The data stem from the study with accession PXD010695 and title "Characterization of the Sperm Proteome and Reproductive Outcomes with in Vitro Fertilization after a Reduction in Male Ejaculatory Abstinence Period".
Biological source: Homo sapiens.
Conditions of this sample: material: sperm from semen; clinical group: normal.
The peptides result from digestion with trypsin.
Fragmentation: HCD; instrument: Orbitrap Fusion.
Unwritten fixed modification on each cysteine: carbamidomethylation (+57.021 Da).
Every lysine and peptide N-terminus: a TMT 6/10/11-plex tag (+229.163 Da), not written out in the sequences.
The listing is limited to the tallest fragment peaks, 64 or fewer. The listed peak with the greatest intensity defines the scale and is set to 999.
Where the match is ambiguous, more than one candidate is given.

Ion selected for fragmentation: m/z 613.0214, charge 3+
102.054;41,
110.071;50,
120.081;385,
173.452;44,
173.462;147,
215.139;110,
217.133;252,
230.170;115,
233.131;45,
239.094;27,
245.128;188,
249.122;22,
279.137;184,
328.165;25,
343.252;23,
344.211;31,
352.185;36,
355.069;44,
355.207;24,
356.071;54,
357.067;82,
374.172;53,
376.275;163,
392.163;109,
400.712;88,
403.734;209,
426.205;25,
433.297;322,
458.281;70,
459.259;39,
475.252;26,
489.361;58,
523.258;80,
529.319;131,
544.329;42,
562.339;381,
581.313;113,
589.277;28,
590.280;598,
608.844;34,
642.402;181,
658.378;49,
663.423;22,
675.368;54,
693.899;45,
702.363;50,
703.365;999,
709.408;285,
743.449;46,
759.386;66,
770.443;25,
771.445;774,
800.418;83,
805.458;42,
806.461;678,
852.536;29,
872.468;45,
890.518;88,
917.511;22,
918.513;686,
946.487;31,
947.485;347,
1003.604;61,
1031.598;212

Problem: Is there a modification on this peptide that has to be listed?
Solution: None to report.

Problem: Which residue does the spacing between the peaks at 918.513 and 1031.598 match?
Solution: The gap comes to 113.085. The residue that fits is leucine or isoleucine (L/I), residue mass 113.084.

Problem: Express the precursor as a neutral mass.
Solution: 1836.042 Da, calculated as (m/z − 1.00728) × 3.

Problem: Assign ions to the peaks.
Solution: 102.054 [imm. E] | 120.081 [imm. F] | 217.133 [internal PF-CO] | 230.170 [whole tag] | 245.128 [internal PF] | 343.252 [b1] | 355.207 [y4++] | 374.172 [internal PFE] | 376.275 [y1] | 403.734 [y5++] | 433.297 [y2] | 458.281 [b2] | 529.319 [b3] | 544.329 [y3-H2O] | 562.339 [y3] | 642.402 [b4] | 709.408 [y4] | 743.449 [a5] | 771.445 [b5] | 806.461 [y5] | 890.518 [a6] | 918.513 [b6] | 1003.604 [a7] | 1031.598 [b7]

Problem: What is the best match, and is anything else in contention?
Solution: IDALEFLPFEGK 99%
Further peaks fit a co-eluting peptide: NMDLPFM(+15.99)L, 2+, precursor 613.31. Ions: 279.137 [y2] | 426.205 [y3] | 475.252 [b2] | 523.258 [y4] | 590.280 [b3] | 703.365 [b4] | 800.418 [b5] | 947.485 [b6]